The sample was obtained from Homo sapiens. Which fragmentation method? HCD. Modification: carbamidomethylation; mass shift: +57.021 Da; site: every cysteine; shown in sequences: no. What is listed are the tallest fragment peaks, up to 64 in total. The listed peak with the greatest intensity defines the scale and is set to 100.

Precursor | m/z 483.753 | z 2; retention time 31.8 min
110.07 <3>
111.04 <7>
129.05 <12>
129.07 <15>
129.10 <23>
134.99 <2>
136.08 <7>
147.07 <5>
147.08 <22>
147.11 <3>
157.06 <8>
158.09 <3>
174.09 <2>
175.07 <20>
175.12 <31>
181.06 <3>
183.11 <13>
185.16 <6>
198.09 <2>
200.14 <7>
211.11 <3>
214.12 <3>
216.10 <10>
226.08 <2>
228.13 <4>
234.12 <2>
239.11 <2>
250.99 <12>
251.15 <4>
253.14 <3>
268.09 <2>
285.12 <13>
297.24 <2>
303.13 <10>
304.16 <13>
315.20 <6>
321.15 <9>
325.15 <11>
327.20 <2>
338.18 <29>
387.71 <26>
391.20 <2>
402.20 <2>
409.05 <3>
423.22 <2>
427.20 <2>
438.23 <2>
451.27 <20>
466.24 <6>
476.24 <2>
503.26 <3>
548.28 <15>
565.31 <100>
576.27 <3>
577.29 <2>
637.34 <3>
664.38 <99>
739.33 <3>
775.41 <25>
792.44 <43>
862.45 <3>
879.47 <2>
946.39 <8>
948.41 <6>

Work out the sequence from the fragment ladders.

The neutral mass of the precursor (m/z 483.753, 2+) is 965.491 Da.

y series, read from the C-terminus, beginning at water plus a proton (19.018):
y1 175.12: +156.10 = R
y2 338.18: +163.06 = Y
y3 451.27: +113.09 = L/I
y4 565.31: +114.04 = N
y5 664.38: +99.07 = V
y6 792.44: +128.06 = Q
y7 879.47: +87.03 = S
From the final y ion to the whole peptide (MH+): 87.03 = S

For the b series, read from the N-terminus and start from a proton (1.007):
b2 175.07: +174.06 = tentatively S + S
b3 303.13: +128.06 = Q
b4 402.20: +99.07 = V

Assigned peptide SSQVNLYR, theoretical mass 965.493 Da. These steps cannot tell L from I.

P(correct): 99%
Peak labels: y(1) (175.12); y(2) (338.18); y(3) (451.27); y(4) (565.31); y(5) (664.38); y(6) (792.44); y(7) (879.47); b(2) (175.07); b(3) (303.13); b(4) (402.20); y(1)-NH3 (158.09); y(2)-NH3 (321.15); y(4)-NH3 (548.28); y(6)-NH3 (775.41); y(7)-NH3 (862.45); b(2)-H2O (157.06); b(3)-H2O (285.12); a(2) (147.08); SQ-H2O internal (198.09); QV-CO internal (200.14); VN internal (214.12); SQ internal (216.10); QV internal (228.13); VNL internal (327.20); NLY internal (391.20); immonium Y (136.08)